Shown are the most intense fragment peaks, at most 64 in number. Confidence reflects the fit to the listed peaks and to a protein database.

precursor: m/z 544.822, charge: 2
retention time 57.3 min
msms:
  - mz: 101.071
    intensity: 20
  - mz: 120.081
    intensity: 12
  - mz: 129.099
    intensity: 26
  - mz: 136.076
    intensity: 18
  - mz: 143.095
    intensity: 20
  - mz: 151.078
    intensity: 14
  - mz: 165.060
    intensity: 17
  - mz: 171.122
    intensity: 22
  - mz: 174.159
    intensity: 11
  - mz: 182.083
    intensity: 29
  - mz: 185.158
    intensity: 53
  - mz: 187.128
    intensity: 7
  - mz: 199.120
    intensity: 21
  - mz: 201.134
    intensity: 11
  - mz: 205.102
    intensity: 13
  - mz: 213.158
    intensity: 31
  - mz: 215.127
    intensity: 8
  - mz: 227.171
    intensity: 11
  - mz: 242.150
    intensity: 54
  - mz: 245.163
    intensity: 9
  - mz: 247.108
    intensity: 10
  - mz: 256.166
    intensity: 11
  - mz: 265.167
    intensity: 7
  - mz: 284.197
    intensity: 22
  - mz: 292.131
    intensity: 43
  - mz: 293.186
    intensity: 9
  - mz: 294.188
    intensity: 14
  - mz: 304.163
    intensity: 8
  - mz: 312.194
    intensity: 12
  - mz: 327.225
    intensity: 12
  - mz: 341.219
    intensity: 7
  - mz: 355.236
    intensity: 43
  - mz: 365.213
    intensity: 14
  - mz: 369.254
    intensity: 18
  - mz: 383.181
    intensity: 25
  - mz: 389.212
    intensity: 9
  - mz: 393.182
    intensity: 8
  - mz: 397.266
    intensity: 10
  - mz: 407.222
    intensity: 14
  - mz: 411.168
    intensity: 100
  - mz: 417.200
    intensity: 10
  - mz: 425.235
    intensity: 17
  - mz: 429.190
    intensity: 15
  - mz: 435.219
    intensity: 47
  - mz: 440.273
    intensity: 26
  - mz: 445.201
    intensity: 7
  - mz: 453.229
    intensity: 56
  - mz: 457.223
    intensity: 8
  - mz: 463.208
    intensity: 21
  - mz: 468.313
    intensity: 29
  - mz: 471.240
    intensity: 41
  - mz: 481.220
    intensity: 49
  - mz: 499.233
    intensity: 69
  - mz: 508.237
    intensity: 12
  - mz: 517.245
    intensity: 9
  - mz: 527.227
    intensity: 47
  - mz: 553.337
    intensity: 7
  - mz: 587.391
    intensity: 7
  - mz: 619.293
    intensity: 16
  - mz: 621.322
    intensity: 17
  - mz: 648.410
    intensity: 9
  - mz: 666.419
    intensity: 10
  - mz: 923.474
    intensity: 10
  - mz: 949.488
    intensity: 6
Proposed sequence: IVAALPTIQY - 99%
Mods: none | Monoisotopic mass: 1087.6277 Da | Precursor neutral mass: 1087.629 Da | Peptide ends: one end was not made by the enzyme | Residues the ladder does not order: I1-V2, P6-T7, I8-Q9
Fragment ions: {"y1 +Y": 182.083, "y5": 621.322, "b2 +IV": 213.158, "b3 +A": 284.197, "b4 +A": 355.236, "b5 +L": 468.313, "b7 +PT": 666.419, "y2-H2O": 292.131, "b7-H2O": 648.410, "imm(Q)": 101.071, "imm(Y)": 136.076}

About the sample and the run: enzyme=trypsin.